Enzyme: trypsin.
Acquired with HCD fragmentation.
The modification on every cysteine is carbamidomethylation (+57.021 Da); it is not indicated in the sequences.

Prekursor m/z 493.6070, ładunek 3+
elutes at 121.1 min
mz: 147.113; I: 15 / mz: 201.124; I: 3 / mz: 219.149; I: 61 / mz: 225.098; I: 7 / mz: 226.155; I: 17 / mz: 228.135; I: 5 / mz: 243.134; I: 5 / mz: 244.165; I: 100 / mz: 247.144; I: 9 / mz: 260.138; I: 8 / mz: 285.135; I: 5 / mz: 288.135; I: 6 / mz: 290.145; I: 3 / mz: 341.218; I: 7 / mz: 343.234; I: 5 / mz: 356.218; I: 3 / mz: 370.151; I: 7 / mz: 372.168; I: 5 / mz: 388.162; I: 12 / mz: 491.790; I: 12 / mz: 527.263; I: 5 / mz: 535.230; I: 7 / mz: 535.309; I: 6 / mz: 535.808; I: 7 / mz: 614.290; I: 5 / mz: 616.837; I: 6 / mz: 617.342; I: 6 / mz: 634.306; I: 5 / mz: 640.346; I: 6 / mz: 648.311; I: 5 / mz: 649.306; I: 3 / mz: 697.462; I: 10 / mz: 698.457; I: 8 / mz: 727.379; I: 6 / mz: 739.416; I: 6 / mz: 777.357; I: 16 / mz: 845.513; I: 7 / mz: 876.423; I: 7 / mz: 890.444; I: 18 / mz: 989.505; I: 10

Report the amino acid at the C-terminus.
Lysine (K).

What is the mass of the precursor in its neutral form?
It is 1477.799 Da, since (m/z − 1.00728) × 3 gives that value.

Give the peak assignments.
244.165 = y2, 219.149 = a2, 226.155 = y2-H2O, 147.113 = y1, 388.162 = int YSH, 491.790 = y8^2, 247.144 = b2, 370.151 = int YSH-H2O, 845.513 = y7, 535.808 = y9^2 isotope, 225.098 = int SH, 535.230 = int YSHF, 535.309 = y9^2, 617.342 = y10^2 isotope, 616.837 = y10^2, 527.263 = int HFLE, 243.134 = int LE, 285.135 = int HF, 372.168 = int SHF, 343.234 = y3, 356.218 = int LEL

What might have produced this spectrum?
FVYSHFLELVPK
P(correct): 0.99
Lower-ranked matches: nothing close